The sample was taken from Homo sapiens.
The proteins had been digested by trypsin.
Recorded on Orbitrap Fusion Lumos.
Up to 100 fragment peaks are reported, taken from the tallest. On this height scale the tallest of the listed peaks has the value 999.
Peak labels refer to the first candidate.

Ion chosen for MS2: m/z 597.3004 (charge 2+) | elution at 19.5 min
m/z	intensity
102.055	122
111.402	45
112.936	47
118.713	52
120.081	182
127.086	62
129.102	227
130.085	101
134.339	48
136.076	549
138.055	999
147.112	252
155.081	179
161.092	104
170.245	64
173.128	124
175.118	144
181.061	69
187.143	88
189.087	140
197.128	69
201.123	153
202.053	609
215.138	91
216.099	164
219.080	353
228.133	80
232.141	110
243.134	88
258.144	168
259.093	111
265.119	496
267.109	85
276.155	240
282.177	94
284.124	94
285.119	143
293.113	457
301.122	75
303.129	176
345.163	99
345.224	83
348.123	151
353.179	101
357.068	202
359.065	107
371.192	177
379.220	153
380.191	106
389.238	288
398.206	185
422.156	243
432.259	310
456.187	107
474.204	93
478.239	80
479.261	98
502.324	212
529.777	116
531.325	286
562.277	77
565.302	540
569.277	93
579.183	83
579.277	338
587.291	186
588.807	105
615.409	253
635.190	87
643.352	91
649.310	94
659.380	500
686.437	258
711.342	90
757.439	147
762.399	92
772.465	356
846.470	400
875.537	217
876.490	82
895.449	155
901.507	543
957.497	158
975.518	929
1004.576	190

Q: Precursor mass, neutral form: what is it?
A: Multiplying (m/z − 1.00728) by 2 gives a neutral mass of 1192.586 Da.

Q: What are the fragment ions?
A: 147.112 -> y1, 276.155 -> y2, 389.238 -> y3, 502.324 -> y4, 615.409 -> y5, 686.437 -> y6, 846.470 -> y7, 975.518 -> y8, 219.080 -> b2, 348.123 -> b3, 579.183 -> b5, 129.102 -> y1-H2O, 130.085 -> y1-NH3, 258.144 -> y2-H2O, 957.497 -> y8-H2O, 479.261 -> y8-H2O++, 155.081 -> b2-CH4SO, 284.124 -> b3-CH4SO, 565.302 -> precursor-CH4SO++, 474.204 -> internal-EC[+57.0215]AL, 102.055 -> imm. E

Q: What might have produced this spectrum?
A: AM[+15.9949]EC[+57.0215]ALLLEK
Posterior probability: 99%